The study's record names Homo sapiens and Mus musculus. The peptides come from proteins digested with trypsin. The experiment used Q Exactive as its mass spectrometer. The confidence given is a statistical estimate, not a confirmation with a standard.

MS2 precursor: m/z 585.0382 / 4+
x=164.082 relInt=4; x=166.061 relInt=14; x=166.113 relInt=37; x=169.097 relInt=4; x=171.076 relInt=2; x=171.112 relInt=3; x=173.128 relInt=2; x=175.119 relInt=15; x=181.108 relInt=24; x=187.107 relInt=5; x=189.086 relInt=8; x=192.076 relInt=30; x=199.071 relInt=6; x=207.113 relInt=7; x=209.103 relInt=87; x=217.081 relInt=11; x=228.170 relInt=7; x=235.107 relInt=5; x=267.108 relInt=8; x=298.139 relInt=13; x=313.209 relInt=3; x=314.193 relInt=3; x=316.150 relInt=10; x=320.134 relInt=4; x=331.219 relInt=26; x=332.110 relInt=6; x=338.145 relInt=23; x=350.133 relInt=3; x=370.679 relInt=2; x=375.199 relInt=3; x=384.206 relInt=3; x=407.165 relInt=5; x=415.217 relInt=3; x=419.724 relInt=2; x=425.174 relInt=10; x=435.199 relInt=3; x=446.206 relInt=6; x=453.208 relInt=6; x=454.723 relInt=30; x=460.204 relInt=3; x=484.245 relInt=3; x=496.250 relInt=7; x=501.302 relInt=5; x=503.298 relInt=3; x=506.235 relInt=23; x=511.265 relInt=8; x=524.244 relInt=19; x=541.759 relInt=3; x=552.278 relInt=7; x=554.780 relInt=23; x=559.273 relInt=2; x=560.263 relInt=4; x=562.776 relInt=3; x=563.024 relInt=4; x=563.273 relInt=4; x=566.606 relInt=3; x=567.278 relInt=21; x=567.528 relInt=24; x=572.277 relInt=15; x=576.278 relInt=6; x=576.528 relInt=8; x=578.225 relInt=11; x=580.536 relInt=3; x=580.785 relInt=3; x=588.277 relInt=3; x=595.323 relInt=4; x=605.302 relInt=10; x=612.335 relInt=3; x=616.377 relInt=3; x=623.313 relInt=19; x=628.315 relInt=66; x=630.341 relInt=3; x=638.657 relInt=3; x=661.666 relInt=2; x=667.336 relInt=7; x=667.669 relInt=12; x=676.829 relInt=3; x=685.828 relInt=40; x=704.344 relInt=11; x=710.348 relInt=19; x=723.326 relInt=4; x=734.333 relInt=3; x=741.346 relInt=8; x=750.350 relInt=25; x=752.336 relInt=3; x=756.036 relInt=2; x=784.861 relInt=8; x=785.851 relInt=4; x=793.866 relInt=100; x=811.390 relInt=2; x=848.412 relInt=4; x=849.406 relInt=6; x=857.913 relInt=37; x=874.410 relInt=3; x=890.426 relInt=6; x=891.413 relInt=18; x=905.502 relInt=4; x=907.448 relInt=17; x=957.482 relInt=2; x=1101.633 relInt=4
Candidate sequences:
1. AHESVVKSEDFSLPAYMDRR (prob. 0.99)
Modified residues: none | Elemental formula: C101H157N29O33S | Precursor error: +0.8 ppm | Backbone bonds with an ion: 17 of 19 | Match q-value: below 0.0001
Labelled peaks: [(166.113, "y2^2"), (169.097, "internal-PA"), (175.119, "y1"), (181.108, "a2"), (187.107, "internal-SV"), (189.086, "internal-ES-CO"), (199.071, "internal-ES-H2O"), (207.113, "internal-FS-CO"), (209.103, "b2"), (217.081, "internal-ES"), (228.170, "internal-VK"), (235.107, "internal-FS"), (267.108, "internal-HE"), (298.139, "internal-ESV-H2O"), (313.209, "y2-H2O"), (314.193, "y2-NH3"), (316.150, "internal-ESV"), (320.134, "b3-H2O"), (331.219, "y2"), (332.110, "internal-SED"), (338.145, "b3"), (350.133, "internal-DFS"), (370.679, "y5^2"), (407.165, "b4-H2O"), (415.217, "internal-ESVV"), (419.724, "b8^2"), (425.174, "b4"), (446.206, "y7-NH3^2"), (453.208, "internal-HESV"), (454.723, "y7^2"), (460.204, "internal-KSED"), (484.245, "b9^2"), (496.250, "a5"), (506.235, "b5-H2O"), (511.265, "y8^2"), (524.244, "b5"), (541.759, "b10^2"), (554.780, "y9^2"), (559.273, "y4-H2O"), (560.263, "y4-NH3"), (567.278, "y19^4"), (567.528, "y19^4 M+1"), (572.277, "y14^3"), (578.225, "internal-PAYMD"), (580.536, "p-H2O^4"), (580.785, "p-NH3^4"), (605.302, "y15^3"), (623.313, "b6"), (628.315, "y10^2"), (667.336, "y17^3"), (667.669, "y17^3 M+1"), (676.829, "y11-H2O^2"), (685.828, "y11^2"), (710.348, "y18^3"), (723.326, "y5-NH3"), (741.346, "y12-H2O^2"), (750.350, "y12^2"), (756.036, "y19^3"), (784.861, "y13-H2O^2"), (793.866, "y13^2"), (811.390, "y6"), (849.406, "y14-NH3^2"), (857.913, "y14^2"), (890.426, "y7-H2O"), (891.413, "y7-NH3"), (907.448, "y15^2")]